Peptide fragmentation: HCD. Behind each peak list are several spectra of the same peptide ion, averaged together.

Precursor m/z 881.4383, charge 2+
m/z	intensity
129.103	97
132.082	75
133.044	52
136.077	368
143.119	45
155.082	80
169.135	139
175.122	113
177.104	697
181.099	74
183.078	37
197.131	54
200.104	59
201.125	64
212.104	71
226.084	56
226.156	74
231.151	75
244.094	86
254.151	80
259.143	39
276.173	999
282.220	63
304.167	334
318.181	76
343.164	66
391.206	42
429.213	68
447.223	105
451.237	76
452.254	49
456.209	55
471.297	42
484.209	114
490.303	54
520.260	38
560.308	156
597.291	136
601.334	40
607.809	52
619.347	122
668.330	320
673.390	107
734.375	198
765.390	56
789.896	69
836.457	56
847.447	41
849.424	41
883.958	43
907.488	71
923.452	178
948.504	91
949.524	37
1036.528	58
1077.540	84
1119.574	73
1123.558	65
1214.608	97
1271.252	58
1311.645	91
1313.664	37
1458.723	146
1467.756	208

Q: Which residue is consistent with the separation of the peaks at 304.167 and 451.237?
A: Delta = 147.070; match: phenylalanine (F) (residue mass 147.068).

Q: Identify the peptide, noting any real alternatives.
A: (cam)-FVFSTSEAYLIENGK, very strong

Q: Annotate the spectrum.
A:
318.18  y3 +NGK
447.22  y4 +E
560.31  y5 +I
673.39  y6 +L
836.46  y7 +Y
907.49  y8 +A
1036.53  y9 +E
1123.56  y10 +S
1311.65  y12 +ST
1458.72  y13 +F
304.17  b2 +(cam)-FV
451.24  b3 +F
129.10  y1-18
429.21  y4-18
520.26  b4-18
177.10  a1
276.17  a2
226.08  internal EN-18
244.09  internal EN
136.08  imm. Y

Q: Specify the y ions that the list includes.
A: y3, y4, y5, y6, y7, y8, y9, y10, y12 and y13.

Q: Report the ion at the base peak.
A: The signal at m/z 276.173 is annotated a2: the first 2 residues (FV), charge 1+, minus CO.

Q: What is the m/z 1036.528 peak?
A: That's y9 at m/z 1036.528, in other words the last 9 residues (EAYLIENGK), charge 1+.

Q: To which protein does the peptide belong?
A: Metalloprotease TldD (tldD, P0AGG8), residues 403 to 417.